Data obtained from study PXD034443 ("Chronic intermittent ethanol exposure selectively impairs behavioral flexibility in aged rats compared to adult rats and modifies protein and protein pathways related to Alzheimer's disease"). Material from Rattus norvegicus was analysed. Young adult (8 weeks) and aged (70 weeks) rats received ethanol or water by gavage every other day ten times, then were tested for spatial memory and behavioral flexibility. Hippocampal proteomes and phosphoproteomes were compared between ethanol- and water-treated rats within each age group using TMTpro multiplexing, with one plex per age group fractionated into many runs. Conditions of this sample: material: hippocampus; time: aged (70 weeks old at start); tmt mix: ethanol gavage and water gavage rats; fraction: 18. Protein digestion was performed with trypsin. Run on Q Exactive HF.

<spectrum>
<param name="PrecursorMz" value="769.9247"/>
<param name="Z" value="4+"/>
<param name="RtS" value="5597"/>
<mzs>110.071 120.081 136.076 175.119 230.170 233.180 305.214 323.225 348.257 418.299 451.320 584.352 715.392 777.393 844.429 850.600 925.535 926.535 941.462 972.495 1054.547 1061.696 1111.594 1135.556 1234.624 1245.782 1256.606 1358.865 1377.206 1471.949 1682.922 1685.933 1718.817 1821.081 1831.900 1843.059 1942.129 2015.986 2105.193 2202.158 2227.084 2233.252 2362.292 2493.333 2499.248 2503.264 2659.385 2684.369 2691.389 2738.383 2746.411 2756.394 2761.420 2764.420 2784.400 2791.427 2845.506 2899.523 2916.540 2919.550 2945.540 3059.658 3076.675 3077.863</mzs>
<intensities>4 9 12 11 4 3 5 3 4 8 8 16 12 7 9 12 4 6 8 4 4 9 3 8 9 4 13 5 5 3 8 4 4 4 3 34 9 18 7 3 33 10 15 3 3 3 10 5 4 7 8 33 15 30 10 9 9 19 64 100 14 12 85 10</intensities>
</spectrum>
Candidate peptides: {"(tmtpro)-LK(tmtpro)PNPSLLFSDVYQEMPAQLR plus a sodium ion in place of a proton (+21.982 Da), site not determined": 0.90}
Protein: 2-oxoisovalerate dehydrogenase subunit alpha, mitochondrial (Bckdha, P11960)
Position in protein: 397-417
Precursor neutral mass: 3075.670 Da
Peak annotations:
imm F	120.081
imm Y	136.076
y1	175.119
cleaved tag	305.214
b1	418.299
y5	584.352
y6	715.392
y7	844.429
b2	850.600
y8	972.495
b4	1061.696
y9	1135.556
y10	1234.624
b6	1245.782
b7	1358.865
b8	1471.949
y14	1718.817
y15	1831.900
b11	1843.059
b12	1942.129
y17	2015.986
b13	2105.193
y19	2227.084
b14	2233.252
b15	2362.292
b16	2493.333
y20	2659.385
prec	3076.675